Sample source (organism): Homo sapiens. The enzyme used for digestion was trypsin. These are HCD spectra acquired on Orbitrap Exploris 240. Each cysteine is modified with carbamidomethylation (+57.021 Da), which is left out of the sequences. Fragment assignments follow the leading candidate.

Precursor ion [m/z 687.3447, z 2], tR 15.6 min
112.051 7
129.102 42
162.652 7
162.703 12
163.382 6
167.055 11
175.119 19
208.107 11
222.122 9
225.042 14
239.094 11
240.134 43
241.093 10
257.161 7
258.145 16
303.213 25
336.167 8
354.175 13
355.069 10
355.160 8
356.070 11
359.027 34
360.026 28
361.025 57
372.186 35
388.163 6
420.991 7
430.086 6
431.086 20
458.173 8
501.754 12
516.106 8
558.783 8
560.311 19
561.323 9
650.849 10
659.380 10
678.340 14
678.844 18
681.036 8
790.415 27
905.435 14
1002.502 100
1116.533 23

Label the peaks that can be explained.
y1 175.12 | y2 303.21 | y5 560.31 | y6 659.38 | y7 790.42 | y8 905.44 | y9 1002.50 | y9^2+ 501.75 | y10 1116.53 | y10^2+ 558.78 | b2 258.15 | b3 372.19 | b2-H2O 240.13 | b3-H2O 354.18 | b3-NH3 355.16 | p-H2O^2+ 678.34 | p-H2O^2+ M+1 678.84

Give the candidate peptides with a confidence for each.
EKNPDMVAGEKR 99%

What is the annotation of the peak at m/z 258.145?
At m/z 258.145 the ion is b2, which denotes the first 2 residues (EK), charge 1+.

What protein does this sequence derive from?
Eukaryotic translation initiation factor 2 subunit 2 (EIF2S2, P20042), residues 189 to 200.

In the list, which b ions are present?
b2 and b3.